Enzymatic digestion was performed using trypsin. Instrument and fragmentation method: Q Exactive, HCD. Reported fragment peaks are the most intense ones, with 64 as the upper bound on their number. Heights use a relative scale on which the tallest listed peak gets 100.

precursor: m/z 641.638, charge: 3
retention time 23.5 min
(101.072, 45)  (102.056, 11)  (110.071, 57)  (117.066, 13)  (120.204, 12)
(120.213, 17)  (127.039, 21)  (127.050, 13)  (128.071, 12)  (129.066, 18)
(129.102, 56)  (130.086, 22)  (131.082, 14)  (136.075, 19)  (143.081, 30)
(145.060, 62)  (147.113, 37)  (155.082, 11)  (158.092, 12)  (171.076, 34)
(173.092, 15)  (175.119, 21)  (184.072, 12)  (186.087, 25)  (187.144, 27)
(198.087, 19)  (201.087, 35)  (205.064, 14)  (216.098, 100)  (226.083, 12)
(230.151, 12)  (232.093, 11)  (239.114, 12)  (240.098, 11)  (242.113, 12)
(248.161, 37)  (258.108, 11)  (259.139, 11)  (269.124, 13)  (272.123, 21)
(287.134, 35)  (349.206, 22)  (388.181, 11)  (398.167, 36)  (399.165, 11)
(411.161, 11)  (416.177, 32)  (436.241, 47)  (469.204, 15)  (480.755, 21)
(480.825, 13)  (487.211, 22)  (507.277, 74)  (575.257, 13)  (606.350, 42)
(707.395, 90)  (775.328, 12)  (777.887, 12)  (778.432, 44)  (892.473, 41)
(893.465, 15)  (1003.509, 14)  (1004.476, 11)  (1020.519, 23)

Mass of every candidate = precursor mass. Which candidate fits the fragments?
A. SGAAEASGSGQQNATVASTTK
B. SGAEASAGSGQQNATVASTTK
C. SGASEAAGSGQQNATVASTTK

Option A, SGAAEASGSGQQNATVASTTK.

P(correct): 99%
Annotated peaks: 147.113 = y1; 248.161 = y2; 349.206 = y3; 436.241 = y4; 507.277 = y5; 606.350 = y6; 707.395 = y7; 778.432 = y8; 892.473 = y9; 1020.519 = y10; 145.060 = b2; 216.098 = b3; 287.134 = b4; 416.177 = b5; 487.211 = b6; 775.328 = b10; 129.102 = y1-H2O; 130.086 = y1-NH3; 230.151 = y2-H2O; 1003.509 = y10-NH3; 127.050 = b2-H2O; 198.087 = b3-H2O; 269.124 = b4-H2O; 398.167 = b5-H2O; 469.204 = b6-H2O; 117.066 = a2; 259.139 = a4; 388.181 = a5; 129.066 = GA internal; 143.081 = AA internal; 155.082 = AT-H2O internal; 158.092 = GQ-CO internal; 173.092 = AT internal; 186.087 = GQ internal; 201.087 = AE internal; 232.093 = SGS internal; 272.123 = AAE internal; 101.072 = immonium Q; 102.056 = immonium E